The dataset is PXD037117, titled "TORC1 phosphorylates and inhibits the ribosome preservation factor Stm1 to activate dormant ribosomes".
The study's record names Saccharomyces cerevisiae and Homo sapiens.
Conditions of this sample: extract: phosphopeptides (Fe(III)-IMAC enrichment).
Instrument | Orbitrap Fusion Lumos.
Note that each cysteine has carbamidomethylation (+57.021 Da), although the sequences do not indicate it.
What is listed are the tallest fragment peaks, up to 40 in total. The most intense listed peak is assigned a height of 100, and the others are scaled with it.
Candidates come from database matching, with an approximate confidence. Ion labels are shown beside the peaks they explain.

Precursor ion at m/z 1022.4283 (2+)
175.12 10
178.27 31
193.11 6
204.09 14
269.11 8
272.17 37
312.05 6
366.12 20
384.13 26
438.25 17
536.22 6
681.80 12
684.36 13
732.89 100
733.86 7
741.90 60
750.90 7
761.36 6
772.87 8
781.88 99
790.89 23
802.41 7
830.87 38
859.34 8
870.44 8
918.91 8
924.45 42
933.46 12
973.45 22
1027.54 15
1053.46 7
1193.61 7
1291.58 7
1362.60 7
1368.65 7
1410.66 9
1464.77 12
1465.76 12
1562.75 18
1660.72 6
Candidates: unknown
Measured neutral mass: 2042.842 Da